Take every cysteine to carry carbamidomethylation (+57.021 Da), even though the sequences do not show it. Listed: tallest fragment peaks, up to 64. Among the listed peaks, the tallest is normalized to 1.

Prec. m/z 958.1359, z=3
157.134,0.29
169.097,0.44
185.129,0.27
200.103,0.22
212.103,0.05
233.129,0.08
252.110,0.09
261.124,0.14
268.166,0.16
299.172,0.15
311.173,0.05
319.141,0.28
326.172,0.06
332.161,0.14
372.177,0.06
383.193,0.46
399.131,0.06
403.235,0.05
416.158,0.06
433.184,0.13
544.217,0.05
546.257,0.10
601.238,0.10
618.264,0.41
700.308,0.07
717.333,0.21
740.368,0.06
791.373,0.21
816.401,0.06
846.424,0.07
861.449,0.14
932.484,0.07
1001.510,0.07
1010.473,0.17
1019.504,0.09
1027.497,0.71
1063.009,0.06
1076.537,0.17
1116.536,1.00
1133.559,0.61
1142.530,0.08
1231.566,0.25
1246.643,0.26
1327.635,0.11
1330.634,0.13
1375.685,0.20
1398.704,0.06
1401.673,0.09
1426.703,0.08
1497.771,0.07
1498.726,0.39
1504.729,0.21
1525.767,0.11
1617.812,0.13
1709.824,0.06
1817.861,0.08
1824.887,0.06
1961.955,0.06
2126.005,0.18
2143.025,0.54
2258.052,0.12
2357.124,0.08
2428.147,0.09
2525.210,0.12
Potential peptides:
1. AIYPAVDPLDSTSRIMDPNVVGQNHY: confident
Modifications: none
Theoretical neutral mass: 2871.3861 Da
Share of listed intensity explained: 45%
Species: Caenorhabditis elegans
Precursor neutral mass: 2871.386 Da
Peak identities: 157.134: a2, 185.129: b2, 268.166: internal-PAV, 311.173: internal-PNV, 319.141: y2, 326.172: internal-DPL, 332.161: internal-YPA, 383.193: internal-PAVD, 416.158: y3-NH3, 433.184: y3, 544.217: y4-NH3, 601.238: y5-NH3, 618.264: y5, 700.308: y6-NH3, 717.333: y6, 816.401: y7, 1010.473: y9-NH3, 1027.497: y9, 1063.009: y19-H2O^2, 1142.530: y10, 1817.861: y16, 2126.005: y19-NH3, 2143.025: y19, 2258.052: y20, 2357.124: y21, 2428.147: y22, 2525.210: y23

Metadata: organism=Caenorhabditis elegans. The study asks whether the disordered C-terminal domain of the synaptonemal complex protein SYP-4 carries phosphorylation sites that regulate meiotic crossovers in C. elegans. HA-tagged SYP-4 was immunoprecipitated from meiotic nuclei of synchronised young adults (three biological replicates; two trypsin-digested, one chymotrypsin-digested) and analysed for phosphosites. There are no treatment or genotype comparisons. The sample: strain: syp-4::ha(ie29); gfp::cosa-1(meIs8); genotype: HA-tagged SYP-4, GFP-tagged COSA-1; material: meiotic nuclei from germline; time: young adult (48 hours after L1); medium: peptone-enriched nematode growth medium with E. coli OP50; treatment: bait: anti-HA antibody (SYP-4::HA); extract: anti-HA immunoprecipitation, in-gel digestion. Peptides were generated by digestion with chymotrypsin.